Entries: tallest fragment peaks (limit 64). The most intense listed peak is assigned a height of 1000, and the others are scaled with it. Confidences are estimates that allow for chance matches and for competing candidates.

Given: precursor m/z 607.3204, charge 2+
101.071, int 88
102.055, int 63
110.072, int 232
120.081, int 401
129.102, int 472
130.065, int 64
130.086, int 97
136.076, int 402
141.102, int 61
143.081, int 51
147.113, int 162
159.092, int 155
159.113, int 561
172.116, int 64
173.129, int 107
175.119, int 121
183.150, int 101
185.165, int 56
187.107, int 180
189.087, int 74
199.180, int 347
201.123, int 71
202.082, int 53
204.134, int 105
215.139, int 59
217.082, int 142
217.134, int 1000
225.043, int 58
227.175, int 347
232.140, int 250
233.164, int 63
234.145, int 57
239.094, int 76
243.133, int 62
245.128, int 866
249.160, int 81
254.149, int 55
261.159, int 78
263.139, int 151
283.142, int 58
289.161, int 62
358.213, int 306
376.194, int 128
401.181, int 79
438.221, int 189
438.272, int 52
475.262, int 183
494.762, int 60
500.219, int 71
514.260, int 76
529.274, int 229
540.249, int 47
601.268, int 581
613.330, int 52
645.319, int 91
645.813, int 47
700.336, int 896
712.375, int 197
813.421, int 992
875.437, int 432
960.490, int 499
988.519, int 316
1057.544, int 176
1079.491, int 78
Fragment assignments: y1 +R at 175.119; y2 +G at 232.140; y4 +H[+15.9949]D at 500.219; y5 +T at 601.268; y6 +V at 700.336; y7 +L at 813.421; y8 +F at 960.490; y9 +P at 1057.544; y9^2 at 529.274; b3 +GVP at 254.149; a2 at 129.102; internal PFL at 358.213; imm H at 110.072; imm F at 120.081
Top candidate: GVPFLVTH[+15.9949]DGR
Chance of being right: 75%
Alternatives: another sequence or form - 25%
Neutral mass: 1212.626 Da

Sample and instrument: The specimen is from Drosophila melanogaster. Enzymatic digestion was performed using trypsin. Instrument used: Q Exactive. Fragmentation used: HCD.